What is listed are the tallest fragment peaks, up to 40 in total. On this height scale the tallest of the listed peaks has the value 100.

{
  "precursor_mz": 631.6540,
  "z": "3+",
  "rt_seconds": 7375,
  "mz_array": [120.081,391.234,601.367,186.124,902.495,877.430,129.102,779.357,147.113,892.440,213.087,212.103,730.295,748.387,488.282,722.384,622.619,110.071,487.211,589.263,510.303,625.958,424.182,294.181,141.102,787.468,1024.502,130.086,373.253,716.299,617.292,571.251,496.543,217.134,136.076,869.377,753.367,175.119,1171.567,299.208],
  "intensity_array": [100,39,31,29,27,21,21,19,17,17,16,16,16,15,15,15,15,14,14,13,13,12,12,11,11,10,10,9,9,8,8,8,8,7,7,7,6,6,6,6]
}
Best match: (+57.02)-KIPNPDFFEDLEPFK (prob. 80%); alternatively K(+57.02)IPNPDFFEDLEPFK (prob. 10%)
The fragments leave the site open.
From protein: Calnexin (CANX, A7Z066); Taxon: Bos taurus; Measured neutral mass: 1891.940 Da
Peak identities for the first candidate:
y1	147.113
y2	294.181
y3	391.234
y6	748.387
y7	877.430
y8	1024.502
y9	1171.567
b1	186.124
b2	299.208
b4	510.303
b6	722.384
y1-H2O	129.102
y1-NH3	130.086
b2-H2O 2+	141.102
internal PN	212.103
internal PD	213.087
internal PNPD	424.182
internal PNPDF	571.251
imm F	120.081

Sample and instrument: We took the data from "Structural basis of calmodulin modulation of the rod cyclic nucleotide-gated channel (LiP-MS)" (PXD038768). The material is from Bos taurus. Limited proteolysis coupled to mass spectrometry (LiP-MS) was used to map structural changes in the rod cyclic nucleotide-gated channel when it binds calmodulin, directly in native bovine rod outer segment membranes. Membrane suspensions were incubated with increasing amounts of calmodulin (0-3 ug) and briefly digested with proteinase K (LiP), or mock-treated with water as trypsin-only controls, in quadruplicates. Sample details: material: rod outer segment membranes. Digestion was done with trypsin. MS2 spectra: HCD, acquired on Orbitrap Exploris 480.